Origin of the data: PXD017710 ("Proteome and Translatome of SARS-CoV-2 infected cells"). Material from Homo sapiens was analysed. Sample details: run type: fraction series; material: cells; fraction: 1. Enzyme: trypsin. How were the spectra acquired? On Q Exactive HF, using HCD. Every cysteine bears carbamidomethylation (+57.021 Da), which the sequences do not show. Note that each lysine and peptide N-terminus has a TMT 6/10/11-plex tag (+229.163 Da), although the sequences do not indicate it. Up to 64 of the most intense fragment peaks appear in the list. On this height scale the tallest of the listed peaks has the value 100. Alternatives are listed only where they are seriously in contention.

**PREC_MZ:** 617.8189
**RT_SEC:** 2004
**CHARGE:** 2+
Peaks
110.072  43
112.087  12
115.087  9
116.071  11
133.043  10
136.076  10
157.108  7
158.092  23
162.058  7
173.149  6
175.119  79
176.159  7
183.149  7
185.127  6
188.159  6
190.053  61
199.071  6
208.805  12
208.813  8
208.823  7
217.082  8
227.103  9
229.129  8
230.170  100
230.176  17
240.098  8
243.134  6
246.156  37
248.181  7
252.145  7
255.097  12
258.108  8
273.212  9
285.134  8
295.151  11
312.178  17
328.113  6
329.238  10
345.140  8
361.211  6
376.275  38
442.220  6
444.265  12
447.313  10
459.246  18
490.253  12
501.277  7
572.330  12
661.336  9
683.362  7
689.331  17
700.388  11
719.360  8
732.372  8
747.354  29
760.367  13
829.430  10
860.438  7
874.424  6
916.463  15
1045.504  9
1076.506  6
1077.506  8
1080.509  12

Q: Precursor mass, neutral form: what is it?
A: 1233.623 Da; that is (m/z − 1.00728) times 2.

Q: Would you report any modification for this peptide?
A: No, none to report.

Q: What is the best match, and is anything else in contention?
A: {"MEQELEAR": "99%"}

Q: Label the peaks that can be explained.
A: 230.170 (cleaved tag), 175.119 (y1), 246.156 (y2), 747.354 (b4), 158.092 (y1-NH3), 490.253 (b2), 112.087 (R-NH3 immonium), 719.360 (a4), 229.129 (y2-NH3), 860.438 (b5), 157.108 (y1-H2O), 361.211 (b1), 874.424 (y7)

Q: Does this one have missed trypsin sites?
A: It has none.

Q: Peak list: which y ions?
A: y1, y2 and y7.